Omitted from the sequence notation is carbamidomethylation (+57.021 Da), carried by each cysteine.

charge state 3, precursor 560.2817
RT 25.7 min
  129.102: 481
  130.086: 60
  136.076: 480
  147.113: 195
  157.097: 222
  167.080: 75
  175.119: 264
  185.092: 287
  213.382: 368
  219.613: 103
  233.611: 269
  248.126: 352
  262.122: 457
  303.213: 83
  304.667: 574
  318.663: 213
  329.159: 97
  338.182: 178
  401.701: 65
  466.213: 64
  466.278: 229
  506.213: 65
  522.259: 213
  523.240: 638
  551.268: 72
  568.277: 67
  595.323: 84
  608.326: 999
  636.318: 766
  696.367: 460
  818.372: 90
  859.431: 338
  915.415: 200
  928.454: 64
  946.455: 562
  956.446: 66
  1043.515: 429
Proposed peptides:
#1 GRDHGLPSYTEYRK (99%)
Theoretical neutral mass: 1677.8223 Da | Bond coverage: 11 of 13 | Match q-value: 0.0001 | Source protein: Peroxidasin (DPMN_039541, A0A9D4CW58) | Protein's organism: Dreissena polymorpha | Observed mass: 1677.823 Da | Order not fixed by the main ion series: G1-D3
Peaks accounted for: y1-H2O (129.102), y1-NH3 (130.086), Imm-Y (136.076), y1 (147.113), internal PS-CO (157.097), internal PS-H2O (167.080), internal PS (185.092), b4 2+ (233.611), b5 2+ (262.122), y2 (303.213), b6 2+ (318.663), b3 (329.159), b8-H2O 2+ (401.701), b4 (466.213), y3 (466.278), b5-NH3 (506.213), y8 2+ (522.259), b5 (523.240), y4 (595.323), a6 (608.326), b6 (636.318), y5 (696.367), y6 (859.431), y7-H2O (928.454), y7 (946.455), y8 (1043.515)

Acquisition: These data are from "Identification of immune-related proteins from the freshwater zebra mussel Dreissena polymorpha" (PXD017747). The sample was prepared from Dreissena polymorpha. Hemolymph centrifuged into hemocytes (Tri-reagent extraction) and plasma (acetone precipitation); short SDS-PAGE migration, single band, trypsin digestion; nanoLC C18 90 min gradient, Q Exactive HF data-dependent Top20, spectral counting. Enzyme used for proteolysis: trypsin. The experiment used Q Exactive HF as its mass spectrometer.